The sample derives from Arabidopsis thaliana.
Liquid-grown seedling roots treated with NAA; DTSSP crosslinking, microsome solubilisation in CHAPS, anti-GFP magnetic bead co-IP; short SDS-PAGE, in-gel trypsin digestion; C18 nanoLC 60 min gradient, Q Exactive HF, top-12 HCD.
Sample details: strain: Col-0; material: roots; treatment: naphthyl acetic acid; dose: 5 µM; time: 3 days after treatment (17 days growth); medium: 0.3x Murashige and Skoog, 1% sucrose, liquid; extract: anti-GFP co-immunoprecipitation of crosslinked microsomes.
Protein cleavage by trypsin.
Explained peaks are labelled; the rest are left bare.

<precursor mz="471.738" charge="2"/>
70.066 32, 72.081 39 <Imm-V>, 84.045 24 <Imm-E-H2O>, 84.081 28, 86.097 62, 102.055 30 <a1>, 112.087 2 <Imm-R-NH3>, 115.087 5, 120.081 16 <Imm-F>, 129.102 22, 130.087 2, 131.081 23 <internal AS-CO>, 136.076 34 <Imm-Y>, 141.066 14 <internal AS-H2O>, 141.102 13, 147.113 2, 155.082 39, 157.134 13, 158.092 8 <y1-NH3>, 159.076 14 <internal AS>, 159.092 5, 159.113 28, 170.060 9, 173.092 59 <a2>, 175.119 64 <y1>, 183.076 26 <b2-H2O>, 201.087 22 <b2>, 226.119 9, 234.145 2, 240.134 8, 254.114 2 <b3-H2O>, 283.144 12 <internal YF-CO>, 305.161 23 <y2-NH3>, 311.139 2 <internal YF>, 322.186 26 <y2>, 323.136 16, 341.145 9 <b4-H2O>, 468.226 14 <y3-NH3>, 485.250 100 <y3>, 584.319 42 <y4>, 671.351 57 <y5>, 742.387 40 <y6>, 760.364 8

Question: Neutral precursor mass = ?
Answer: The calculation (m/z − 1.00728) × 2 returns 941.461 Da.

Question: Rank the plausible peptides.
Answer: EAASVYFR 0.99

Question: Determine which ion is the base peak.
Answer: Ion: y3. m/z: 485.250. Corresponds to the last 3 residues (YFR), charge 1+.

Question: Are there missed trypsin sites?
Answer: There are none.

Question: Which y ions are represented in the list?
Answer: y1, y2, y3, y4, y5 and y6.